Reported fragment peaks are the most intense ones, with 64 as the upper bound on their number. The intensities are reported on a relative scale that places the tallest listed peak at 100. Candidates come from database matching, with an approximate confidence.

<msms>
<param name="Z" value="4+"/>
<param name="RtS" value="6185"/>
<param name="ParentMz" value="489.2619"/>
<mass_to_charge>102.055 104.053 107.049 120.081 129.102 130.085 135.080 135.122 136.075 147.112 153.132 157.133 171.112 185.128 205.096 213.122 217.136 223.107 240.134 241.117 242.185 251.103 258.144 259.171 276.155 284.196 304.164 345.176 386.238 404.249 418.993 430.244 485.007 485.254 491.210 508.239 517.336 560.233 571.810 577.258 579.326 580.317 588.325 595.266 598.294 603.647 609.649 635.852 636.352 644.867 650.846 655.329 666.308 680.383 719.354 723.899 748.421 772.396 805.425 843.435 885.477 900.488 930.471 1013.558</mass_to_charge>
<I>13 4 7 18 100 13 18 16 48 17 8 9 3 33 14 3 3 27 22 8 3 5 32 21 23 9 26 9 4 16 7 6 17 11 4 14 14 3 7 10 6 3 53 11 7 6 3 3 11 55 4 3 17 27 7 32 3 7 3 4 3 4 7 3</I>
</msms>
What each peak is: 147.11 -> y1; 276.16 -> y2; 404.25 -> y3; 517.34 -> y4; 259.17 -> y4++; 588.33 -> y9++; 644.87 -> y10++; 430.24 -> y10+++; 680.38 -> y11++; 723.90 -> y12++; 805.43 -> y13++; 258.14 -> b2; 345.18 -> b3; 508.24 -> b4; 595.27 -> b5; 666.31 -> b6; 598.29 -> b10++; 719.35 -> b12++; 129.10 -> y1-H2O; 130.09 -> y1-NH3; 386.24 -> y3-H2O; 579.33 -> y9-H2O++; 636.35 -> y10-NH3++; 240.13 -> b2-H2O; 241.12 -> b2-NH3; 491.21 -> b4-NH3; 577.26 -> b5-H2O; 485.01 -> precursor-NH3++++; 157.13 -> int AL-CO; 185.13 -> int AL; 223.11 -> int SY-CO; 242.19 -> int LK; 251.10 -> int SY; 102.06 -> E immonium; 104.05 -> M immonium; 136.08 -> Y immonium; 485.25 -> precursor-NH3++++ isotope
Sequence: KESYSALMRELELKEK - almost certain, 99%
Mods: none
Chemical formula: C85H144N22O28S
Explained intensity: 78%
Cleavages seen: 11 of 15
Residues the ladder does not order: K1-E2, M8-E10, L11-E12

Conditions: The sample was obtained from Homo sapiens. The protease here was trypsin. Fragmentation used: HCD.